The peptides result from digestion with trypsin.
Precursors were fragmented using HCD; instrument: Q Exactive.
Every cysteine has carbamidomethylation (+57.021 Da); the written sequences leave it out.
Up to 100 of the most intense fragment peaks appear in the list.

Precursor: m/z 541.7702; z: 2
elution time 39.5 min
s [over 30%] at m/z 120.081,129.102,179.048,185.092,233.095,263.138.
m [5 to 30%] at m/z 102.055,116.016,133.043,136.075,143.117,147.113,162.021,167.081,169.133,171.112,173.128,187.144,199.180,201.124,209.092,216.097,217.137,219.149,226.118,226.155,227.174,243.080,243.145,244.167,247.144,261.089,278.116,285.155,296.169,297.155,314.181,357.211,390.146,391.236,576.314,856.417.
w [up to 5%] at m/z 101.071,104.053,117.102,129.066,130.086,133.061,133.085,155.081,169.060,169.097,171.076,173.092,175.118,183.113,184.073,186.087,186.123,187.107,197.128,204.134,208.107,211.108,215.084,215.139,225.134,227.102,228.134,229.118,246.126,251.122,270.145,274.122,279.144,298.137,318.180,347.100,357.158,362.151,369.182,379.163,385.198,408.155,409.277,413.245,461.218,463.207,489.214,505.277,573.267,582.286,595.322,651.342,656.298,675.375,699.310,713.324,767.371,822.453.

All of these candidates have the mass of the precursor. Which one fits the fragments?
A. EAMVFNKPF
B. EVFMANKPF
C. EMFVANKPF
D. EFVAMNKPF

Option: C; peptide: EMFVANKPF.

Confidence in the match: very strong
Fragment annotation:
a(1): 102.055
imm M: 104.053
imm F: 120.081
a(2): 233.095
b(2)-18: 243.080
b(2): 261.089
y(2): 263.138
int(VAN): 285.155
int(ANK): 314.181
int(FVA): 318.180
b(3)-18: 390.146
y(3): 391.236
b(3): 408.155
b(4)-18: 489.214
y(4): 505.277
y(5): 576.314
y(6): 675.375
y(7): 822.453